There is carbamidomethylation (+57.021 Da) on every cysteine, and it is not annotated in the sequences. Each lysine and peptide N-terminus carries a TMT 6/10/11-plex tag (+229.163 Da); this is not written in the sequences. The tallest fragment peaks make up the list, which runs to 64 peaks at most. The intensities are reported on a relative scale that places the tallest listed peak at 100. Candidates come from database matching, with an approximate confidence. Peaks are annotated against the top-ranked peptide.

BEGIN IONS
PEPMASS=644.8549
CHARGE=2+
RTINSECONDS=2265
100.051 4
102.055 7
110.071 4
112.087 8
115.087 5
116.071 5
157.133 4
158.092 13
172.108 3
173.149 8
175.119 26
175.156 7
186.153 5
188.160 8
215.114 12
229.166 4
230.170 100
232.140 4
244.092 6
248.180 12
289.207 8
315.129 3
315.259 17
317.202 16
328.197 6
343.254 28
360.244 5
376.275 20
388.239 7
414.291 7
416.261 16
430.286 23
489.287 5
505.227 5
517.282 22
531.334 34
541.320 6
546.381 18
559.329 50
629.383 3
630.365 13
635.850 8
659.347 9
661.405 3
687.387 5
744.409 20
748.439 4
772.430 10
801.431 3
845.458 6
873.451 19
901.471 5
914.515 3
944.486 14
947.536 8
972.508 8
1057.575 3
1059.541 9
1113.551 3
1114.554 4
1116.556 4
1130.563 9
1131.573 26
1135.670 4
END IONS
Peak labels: 102.055: immonium E | 112.087: immonium R-NH3 | 158.092: y1-NH3 | 175.119: y1 | 215.114: y2-NH3 | 230.170: cleaved tag | 232.140: y2 | 244.092: int GGE | 289.207: a1 | 315.129: int GGEA | 317.202: b1 | 328.197: y3-NH3 | 360.244: a2 | 388.239: b2 | 416.261: y4 | 489.287: a3 | 517.282: b3 | 630.365: b4 | 635.850: precursor-H2O++ | 659.347: y7 | 687.387: b5 | 744.409: b6 | 772.430: y8 | 845.458: a7 | 873.451: b7 | 901.471: y9 | 944.486: b8 | 972.508: y10 | 1057.575: b9
Rank 1: SAEIGGEALGR
Posterior probability: 0.99
PTMs: only the fixed ones
Elemental formula: C51[13C]4H94N15[15N]O19
Calculated monoisotopic mass: 1287.6986 Da
Mass error: -2.6 ppm
Matched intensity: 51%
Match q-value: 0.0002
Species: Oreochromis niloticus
Measured neutral mass: 1287.695 Da

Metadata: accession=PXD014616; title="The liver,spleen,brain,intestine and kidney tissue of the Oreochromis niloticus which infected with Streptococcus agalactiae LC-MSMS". The sample was taken from Oreochromis niloticus niloticus. Conditions of this sample: fraction: 10. Digestion protease: trypsin. Run on Q Exactive, fragmented with HCD.